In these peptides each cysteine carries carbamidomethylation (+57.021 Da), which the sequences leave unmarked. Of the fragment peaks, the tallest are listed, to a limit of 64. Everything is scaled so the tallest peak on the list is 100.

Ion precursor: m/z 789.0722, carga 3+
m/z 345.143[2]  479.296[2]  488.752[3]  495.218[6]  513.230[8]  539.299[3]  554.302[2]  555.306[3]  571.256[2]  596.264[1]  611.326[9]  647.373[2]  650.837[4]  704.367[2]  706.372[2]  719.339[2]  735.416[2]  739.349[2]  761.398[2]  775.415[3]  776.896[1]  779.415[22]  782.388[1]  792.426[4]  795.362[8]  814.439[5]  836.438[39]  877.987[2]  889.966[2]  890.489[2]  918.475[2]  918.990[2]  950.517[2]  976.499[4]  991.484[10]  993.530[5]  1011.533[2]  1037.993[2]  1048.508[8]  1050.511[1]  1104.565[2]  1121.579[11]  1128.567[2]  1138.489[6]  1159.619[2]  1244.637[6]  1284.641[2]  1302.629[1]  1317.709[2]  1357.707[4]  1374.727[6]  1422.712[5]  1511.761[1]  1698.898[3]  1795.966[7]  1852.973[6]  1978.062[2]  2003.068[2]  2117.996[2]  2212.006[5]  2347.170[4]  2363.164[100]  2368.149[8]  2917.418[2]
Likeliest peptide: GETGPAGPAGPVGPVGAR[Deamidated]GPAGPQGPR [strong, 90%]
Calculated monoisotopic mass: 2364.1935 Da; Intensity explained: 50%; Cleavages seen: 14 of 26; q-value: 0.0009; Protein: Collagen alpha-1(I) chain (COL1A1, P02452); Residues: 1067-1093; Order taken from the database: G1-G4, P5-A6, P11-V12, P14-V15, G16-A17, P20-A21, P23-R27
Labelled peaks:
554.302 → y5
611.326 → y6
779.415 → y8
836.438 → y9
993.530 → y10
1121.579 → y12
1317.709 → y14
1374.727 → y15
814.439 → y18++
1698.898 → y19
1795.966 → y20
1852.973 → y21
345.143 → b4
513.230 → b6
795.362 → b10
991.484 → b12
1048.508 → b13
1244.637 → b15
976.499 → y10-NH3
488.752 → y10-NH3++
1104.565 → y12-NH3
650.837 → y14-NH3++
1357.707 → y15-NH3
889.966 → y20-NH3++
918.475 → y21-NH3++
495.218 → b6-H2O
1511.761 → b18-H2O

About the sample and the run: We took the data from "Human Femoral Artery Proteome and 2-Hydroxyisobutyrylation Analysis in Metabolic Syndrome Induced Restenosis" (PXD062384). In terms of species, the sample is from Homo sapiens. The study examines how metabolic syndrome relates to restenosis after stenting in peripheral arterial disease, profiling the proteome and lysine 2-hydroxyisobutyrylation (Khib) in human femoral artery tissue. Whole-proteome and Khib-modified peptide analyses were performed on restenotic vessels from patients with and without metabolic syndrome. Proteolysis: trypsin. Instrument for these spectra: timsTOF Pro. Fragments with a clear isotope pattern were recalculated as singly charged ions.